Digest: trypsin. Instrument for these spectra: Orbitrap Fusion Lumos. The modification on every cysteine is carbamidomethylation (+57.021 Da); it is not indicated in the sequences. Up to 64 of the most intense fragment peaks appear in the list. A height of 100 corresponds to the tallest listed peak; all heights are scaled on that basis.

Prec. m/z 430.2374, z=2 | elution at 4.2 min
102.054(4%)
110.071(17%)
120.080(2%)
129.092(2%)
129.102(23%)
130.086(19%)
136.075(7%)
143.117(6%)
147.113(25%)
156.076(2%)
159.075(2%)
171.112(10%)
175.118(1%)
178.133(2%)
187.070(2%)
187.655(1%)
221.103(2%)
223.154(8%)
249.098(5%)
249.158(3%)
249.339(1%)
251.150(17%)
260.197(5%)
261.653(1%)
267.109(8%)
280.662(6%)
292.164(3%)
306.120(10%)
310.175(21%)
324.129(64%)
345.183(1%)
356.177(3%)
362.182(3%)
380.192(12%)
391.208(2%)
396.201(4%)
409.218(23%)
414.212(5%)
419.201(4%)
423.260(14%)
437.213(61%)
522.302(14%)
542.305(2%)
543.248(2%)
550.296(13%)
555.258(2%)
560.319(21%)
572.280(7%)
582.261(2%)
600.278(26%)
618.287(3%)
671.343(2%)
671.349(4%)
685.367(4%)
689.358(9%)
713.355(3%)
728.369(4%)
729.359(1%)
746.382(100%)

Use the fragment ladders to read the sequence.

Given a precursor m/z of 430.2374 and a charge of 2+, the neutral mass equals 858.460 Da.

y ladder, read from the C-terminal end, beginning with water plus a proton (19.018):
y1 147.113: +128.095 = K
y2 310.175: +163.062 = Y
y3 423.260: +113.085 = L/I
y4 560.319: +137.059 = H
y5 689.358: +129.039 = E
y6 746.382: +57.024 = G
Between the last y ion and the whole peptide (MH+): 113.09 = L/I

b-ion series, N-terminus onward, starting at 1.007 (a proton):
b2 171.112: +170.105 = tentatively A + V, or G + L/I, order unknown
b4 437.213: +266.101 = tentatively E + H, order unknown
b5 550.296: +113.083 = L/I
b6 713.355: +163.059 = Y
Gap from the last b ion to MH+ - H2O: 128.10 = K

This spectrum was matched to LGEHLYK, which has a computed mass of 858.460 Da. Note that the steps do not separate L from I.

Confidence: near certain
Ion assignments: 102.054 imm. E; 110.071 imm. H; 129.102 y1-H2O; 130.086 y1-NH3; 136.075 imm. Y; 143.117 a2; 147.113 y1; 159.075 internal GE-CO; 171.112 b2; 187.070 internal GE; 223.154 internal HL-CO; 249.098 internal EH-H2O; 251.150 internal HL; 267.109 internal EH; 280.662 y4 2+; 292.164 y2-H2O; 306.120 internal GEH-H2O; 310.175 y2; 324.129 internal GEH; 345.183 y5 2+; 362.182 internal EHL-H2O; 380.192 internal EHL; 409.218 a4; 414.212 internal HLY; 419.201 b4-H2O; 423.260 y3; 437.213 b4; 522.302 a5; 542.305 y4-H2O; 550.296 b5; 560.319 y4; 671.349 y5-H2O; 685.367 a6; 689.358 y5; 713.355 b6; 728.369 y6-H2O; 729.359 y6-NH3; 746.382 y6